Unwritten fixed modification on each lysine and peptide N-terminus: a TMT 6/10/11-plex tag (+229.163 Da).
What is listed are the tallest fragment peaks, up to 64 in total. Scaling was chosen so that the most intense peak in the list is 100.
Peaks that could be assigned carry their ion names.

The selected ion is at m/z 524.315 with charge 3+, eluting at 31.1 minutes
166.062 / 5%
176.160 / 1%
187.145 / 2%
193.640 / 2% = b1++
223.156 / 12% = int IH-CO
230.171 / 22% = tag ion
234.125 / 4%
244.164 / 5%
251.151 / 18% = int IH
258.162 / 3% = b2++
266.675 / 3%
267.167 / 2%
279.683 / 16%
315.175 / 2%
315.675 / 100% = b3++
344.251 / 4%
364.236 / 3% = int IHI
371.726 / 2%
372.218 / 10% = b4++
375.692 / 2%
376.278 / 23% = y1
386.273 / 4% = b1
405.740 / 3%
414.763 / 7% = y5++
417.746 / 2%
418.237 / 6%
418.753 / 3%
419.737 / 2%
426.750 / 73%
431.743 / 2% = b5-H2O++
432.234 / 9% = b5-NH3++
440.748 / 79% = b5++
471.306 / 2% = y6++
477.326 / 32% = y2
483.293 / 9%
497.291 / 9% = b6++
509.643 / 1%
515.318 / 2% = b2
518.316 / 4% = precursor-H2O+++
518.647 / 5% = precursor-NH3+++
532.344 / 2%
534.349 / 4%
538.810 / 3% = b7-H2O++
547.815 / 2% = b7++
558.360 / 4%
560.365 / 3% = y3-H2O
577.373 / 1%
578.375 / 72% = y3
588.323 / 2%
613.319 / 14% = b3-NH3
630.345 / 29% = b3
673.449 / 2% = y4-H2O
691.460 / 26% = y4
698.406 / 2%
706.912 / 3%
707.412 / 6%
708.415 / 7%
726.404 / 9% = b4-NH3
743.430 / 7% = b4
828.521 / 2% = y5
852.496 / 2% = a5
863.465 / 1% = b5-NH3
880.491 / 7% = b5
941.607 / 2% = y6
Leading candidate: REDIHITTK (very high)
PTMs: only the fixed ones
Elemental formula: C63[13C]8H121N17[15N]2O20
Calculated monoisotopic mass: 1569.9244 Da
Share of listed intensity explained: 75%
Cleavages seen: 8 of 8
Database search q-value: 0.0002
Measured neutral mass: 1569.923 Da
Residues the ladder does not order: none

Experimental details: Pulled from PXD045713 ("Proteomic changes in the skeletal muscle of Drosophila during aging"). Sample origin: Drosophila melanogaster. Thoraces (50 per sample) homogenised in 8 M urea, LysC/trypsin digestion, TMT 10-plex labelling, pooled, basic pH reverse-phase fractionation, acidic pH C18 nanoLC-MS/MS on Orbitrap Fusion, data-dependent HCD. The sample: run type: fraction series; strain: w1118; material: thorax (skeletal muscle), male; mixed conditions: age 1 week and 8 weeks; fraction: 13. The digestion used trypsin. Instrument: Orbitrap Fusion (fragmentation by HCD).